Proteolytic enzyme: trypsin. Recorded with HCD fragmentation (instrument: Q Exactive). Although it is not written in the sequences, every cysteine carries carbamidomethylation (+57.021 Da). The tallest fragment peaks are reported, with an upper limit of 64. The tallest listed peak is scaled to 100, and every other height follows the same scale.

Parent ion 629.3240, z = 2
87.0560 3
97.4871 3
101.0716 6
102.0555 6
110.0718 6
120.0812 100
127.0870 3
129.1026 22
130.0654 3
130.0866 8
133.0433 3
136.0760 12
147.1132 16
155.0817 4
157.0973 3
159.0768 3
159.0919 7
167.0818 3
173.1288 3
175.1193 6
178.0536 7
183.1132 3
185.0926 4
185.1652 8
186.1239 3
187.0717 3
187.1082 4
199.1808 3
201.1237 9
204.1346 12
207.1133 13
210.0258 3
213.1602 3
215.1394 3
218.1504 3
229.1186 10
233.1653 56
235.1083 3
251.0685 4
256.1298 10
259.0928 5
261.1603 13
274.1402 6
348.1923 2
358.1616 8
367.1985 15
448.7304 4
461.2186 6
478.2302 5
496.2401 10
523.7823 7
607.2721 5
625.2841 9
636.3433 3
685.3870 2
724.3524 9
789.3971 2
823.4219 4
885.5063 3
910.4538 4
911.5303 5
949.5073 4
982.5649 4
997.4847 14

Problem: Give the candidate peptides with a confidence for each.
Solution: FLSSVVEEYGK
Assignment confidence: secure

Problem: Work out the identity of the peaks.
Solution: 102.06: immonium E; 120.08: immonium F; 129.10: y1-H2O; 130.09: y1-NH3; 136.08: immonium Y; 147.11: y1; 173.13: int. LS-CO; 183.11: int. LS-H2O; 186.12: y2-H2O; 187.11: y2-NH3; 201.12: int. LS; 204.13: y2; 229.12: int. VE; 233.17: a2; 256.13: int. SSV-H2O; 259.09: int. EE; 261.16: b2; 274.14: int. SSV; 348.19: b3; 358.16: int. VEE; 367.20: y3; 478.23: y4-H2O; 496.24: y4; 607.27: y5-H2O; 625.28: y5; 724.35: y6; 823.42: y7; 910.45: y8; 997.48: y9

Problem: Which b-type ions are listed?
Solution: b2 and b3.

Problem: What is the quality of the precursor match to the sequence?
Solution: Taking 629.3217 as the calculated m/z, the error equals +3.6 ppm.

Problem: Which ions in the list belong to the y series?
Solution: y1, y2, y3, y4, y5, y6, y7, y8 and y9.

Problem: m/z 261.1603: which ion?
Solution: m/z 261.1603 is assigned as b2, that is, the first 2 residues (FL), charge 1+.